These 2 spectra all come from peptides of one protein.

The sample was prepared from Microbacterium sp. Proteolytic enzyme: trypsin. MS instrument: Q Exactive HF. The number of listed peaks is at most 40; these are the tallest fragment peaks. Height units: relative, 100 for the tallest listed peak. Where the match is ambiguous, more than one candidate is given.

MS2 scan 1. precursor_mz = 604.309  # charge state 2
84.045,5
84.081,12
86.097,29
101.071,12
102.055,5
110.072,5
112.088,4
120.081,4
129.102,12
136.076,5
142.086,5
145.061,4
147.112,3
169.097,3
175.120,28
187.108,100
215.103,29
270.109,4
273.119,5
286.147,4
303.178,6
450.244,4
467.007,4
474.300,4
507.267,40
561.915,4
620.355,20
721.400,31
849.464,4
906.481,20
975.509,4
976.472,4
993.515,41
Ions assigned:
175.12 y1
303.18 y3
450.24 y4
507.27 y5
620.36 y6
721.40 y7
849.46 y8
906.48 y9
993.52 y10
215.10 b2
286.15 y3-NH3
975.51 y10-H2O
187.11 a2
145.06 SG internal
273.12 SGQ internal
84.05 imm Q-NH3
86.10 imm L/I
101.07 imm Q
112.09 imm R-NH3
120.08 imm F
Proposed sequence: DVSGQTIGFGAR, probability 99%

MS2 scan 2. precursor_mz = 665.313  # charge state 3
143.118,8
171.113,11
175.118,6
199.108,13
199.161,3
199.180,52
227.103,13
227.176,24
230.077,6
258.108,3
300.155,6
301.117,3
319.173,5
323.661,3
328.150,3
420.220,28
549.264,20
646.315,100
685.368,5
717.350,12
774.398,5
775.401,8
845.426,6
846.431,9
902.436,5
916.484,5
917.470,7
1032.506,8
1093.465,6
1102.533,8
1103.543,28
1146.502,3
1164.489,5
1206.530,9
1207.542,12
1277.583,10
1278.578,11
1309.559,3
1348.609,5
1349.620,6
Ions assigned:
175.12 y1
319.17 y3
420.22 y4
549.26 y5
646.32 y6
323.66 y6²⁺
717.35 y7
902.44 y10
1146.50 y12
1309.56 y13
171.11 b2
685.37 b6
1206.53 b11
1277.58 b12
1348.61 b13
143.12 a2
199.11 PE-CO internal
227.10 PE internal
230.08 DGG internal
301.12 DGGA internal
328.15 PET internal
1207.54 b11 isotope
1278.58 b12 isotope
1349.62 b13 isotope
Proposed sequence: IGYTLHYEDGGAAPETSGR, probability 99%

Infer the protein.
DNA primase (dnaG, A0ACD4BBE6, Microbacterium maritypicum).

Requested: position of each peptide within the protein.
IGYTLHYEDGGAAPETSGR (93-111), DVSGQTIGFGAR (207-218).

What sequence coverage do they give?
Out of 619 residues, 31; that is 5%.